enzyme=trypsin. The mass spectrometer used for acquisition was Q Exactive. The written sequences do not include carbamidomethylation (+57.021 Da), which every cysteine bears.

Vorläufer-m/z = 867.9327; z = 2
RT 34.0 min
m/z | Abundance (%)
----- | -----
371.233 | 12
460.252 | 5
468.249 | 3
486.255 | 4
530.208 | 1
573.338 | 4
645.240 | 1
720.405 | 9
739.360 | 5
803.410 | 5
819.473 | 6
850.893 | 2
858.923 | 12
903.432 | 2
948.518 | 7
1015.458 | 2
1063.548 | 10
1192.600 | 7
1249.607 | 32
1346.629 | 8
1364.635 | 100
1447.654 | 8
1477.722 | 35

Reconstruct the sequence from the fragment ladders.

The neutral mass calculated from the precursor m/z 867.9327 and charge 2+ is 1733.851 Da.

y ladder (C-terminus first), start = water + proton (19.018):
y(n) 460.252: +441.234 = an unassigned stretch
y(n) 573.338: +113.086 = L/I
y(n) 720.405: +147.067 = F
y(n) 819.473: +99.068 = V
y(n) 948.518: +129.045 = E
y(n) 1063.548: +115.030 = D
y(n) 1192.600: +129.052 = E
y(n) 1249.607: +57.007 = G
y(n) 1364.635: +115.028 = tentatively D
y(n) 1477.722: +113.087 = L/I
How far from the last y ion to MH+? 257.14 = a gap that may be A + W, or E + K, or R + T (this step gives no order)

Here is the b series, read from the N-terminus and starting from a proton (1.007):
b(n) 371.233: +370.226 = an unassigned stretch
b(n) 486.255: +115.022 = tentatively D
b(n) 1015.458: +529.203 = an unassigned stretch
b(n) 1447.654: +432.196 = an unassigned stretch
Going from the last b ion to the whole peptide (MH+ minus water): 269.19 = a gap that may be L/I + R (this step gives no order)

From b 1447.654, y 460.252 and the neutral mass: 172.04 = a gap that may be D + G (this step gives no order)

That gives <gap 257.14>L<gap 115.022>GEDEVFL<gap 172.04><gap 269.19>; these steps do not settle the rest. L stands for leucine or isoleucine, which have the same mass.

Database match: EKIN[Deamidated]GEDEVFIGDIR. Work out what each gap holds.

Gap 257.14 -> EK (257.138)
Gap 115.022 -> N[Deamidated] (115.027)
Gap 172.04 -> GD (172.048)
Gap 269.19 -> IR (269.185)
Its calculated mass is 1733.847 Da, and the precursor gives 1733.851.

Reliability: confident, 99%
Marked peaks: 1364.635 = y12+ | 1477.722 = y13+ | 1249.607 = y11+ | 858.923 = prec-H2O++ | 371.233 = b3+ | 1063.548 = y9+ | 720.405 = y6+ | 1346.629 = y12-H2O+ | 1447.654 = b13+ | 1192.600 = y10+ | 948.518 = y8+ | 819.473 = y7+ | 739.360 = y13++ | 803.410 = y14++ | 460.252 = y4+ | 486.255 = b4+ | 573.338 = y5+ | 468.249 = b4-H2O+ | 1015.458 = b9+